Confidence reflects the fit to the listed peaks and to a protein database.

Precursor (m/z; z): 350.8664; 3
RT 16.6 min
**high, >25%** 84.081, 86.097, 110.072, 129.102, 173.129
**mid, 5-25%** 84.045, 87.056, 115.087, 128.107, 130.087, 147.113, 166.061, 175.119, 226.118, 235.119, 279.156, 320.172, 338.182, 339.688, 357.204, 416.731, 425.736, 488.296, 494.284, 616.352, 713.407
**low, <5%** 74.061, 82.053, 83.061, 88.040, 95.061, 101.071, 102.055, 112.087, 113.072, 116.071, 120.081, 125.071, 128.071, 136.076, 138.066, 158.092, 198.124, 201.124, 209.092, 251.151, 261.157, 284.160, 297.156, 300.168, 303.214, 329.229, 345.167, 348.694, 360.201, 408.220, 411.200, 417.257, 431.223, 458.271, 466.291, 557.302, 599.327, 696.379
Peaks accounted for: 147.113: y(1)+, 74.061: y(1)++, 261.157: b(2)+, 488.296: b(4)+, 129.102: y(1)-H2O+, 130.087: y(1)-NH3+, 84.045: imm. E-H2O, 84.081: imm. K-NH3, 86.097: imm. L/I, 87.056: imm. N, 102.055: imm. E, 120.081: imm. F
Peptide matches:
* FLNLLSESK: 0.35

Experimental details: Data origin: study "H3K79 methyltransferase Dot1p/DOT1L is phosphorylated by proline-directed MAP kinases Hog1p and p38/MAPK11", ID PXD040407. The origin of the sample is Saccharomyces cerevisiae. Sample conditions: material: purified Dot1p protein (gel band). Enzyme used for proteolysis: trypsin. Recorded on Q Exactive HF.